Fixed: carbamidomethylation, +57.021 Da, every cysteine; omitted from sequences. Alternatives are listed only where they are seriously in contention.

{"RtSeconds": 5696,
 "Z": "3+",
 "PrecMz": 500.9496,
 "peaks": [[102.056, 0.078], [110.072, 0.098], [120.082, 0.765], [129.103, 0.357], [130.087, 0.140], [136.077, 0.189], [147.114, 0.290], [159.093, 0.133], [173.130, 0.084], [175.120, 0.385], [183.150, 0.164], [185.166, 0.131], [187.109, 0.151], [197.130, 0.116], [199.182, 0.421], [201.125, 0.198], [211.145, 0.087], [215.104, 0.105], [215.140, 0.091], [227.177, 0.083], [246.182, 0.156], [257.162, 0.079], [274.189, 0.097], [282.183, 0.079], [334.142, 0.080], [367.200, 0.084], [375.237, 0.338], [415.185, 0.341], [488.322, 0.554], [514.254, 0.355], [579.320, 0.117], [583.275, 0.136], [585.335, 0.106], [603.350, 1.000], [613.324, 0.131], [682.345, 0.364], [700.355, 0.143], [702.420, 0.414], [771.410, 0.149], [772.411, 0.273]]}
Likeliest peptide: VPTTDVSVVDLTVR
How sure: 99%
Runners-up: -
Modified residues: none
Elemental formula: C65H113N17O23
Bonds covered: 10 of 13
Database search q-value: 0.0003
Protein's organism: Candida albicans
Measured neutral mass: 1499.827 Da
Residues the ladder does not order: V1-P2, T3-D5
Interpreted peaks:
mz,ion
175.120,y1
274.189,y2
375.237,y3
488.322,y4
603.350,y5
702.420,y6
197.130,b2
514.254,b5
613.324,b6
700.355,b7
257.162,y2-17
585.335,y5-18
682.345,b7-18
173.130,int. TV-28
187.109,int. VS
201.125,int. TV
215.104,int. DV
215.140,int. LT
415.185,int. PTTD

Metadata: Organism of origin: Candida albicans. Digestion was done with trypsin. Note that the data were acquired on LTQ Orbitrap Elite with HCD fragmentation.